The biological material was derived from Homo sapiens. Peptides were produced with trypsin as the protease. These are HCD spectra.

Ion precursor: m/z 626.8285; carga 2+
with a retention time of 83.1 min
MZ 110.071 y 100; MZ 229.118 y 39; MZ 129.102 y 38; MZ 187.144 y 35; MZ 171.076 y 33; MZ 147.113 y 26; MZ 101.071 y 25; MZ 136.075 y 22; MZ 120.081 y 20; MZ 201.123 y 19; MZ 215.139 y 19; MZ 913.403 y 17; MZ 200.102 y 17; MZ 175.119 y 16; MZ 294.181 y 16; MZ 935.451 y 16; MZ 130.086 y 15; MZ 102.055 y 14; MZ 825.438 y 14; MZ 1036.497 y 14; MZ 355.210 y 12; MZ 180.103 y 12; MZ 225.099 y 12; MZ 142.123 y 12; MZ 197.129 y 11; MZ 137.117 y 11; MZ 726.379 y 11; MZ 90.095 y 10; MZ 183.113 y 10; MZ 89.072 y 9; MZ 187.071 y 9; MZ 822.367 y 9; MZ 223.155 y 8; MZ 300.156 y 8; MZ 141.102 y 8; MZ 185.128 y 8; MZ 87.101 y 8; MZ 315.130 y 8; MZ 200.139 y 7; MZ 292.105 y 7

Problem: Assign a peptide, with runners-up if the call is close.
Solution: LDAQVQ(+0.98)ELHAK (confidence 99%)

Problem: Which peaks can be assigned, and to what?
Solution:
147.113: y1
355.210: y3
726.379: y6
825.438: y7
229.118: b2
300.156: b3
129.102: y1-H2O
130.086: y1-NH3
200.139: y2-H2O
201.123: a2
315.130: DAQ internal
101.071: Q immonium
102.055: E immonium
110.071: H immonium

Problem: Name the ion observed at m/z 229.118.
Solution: That's b2 at m/z 229.118, in other words the first 2 residues (LD), charge 1+.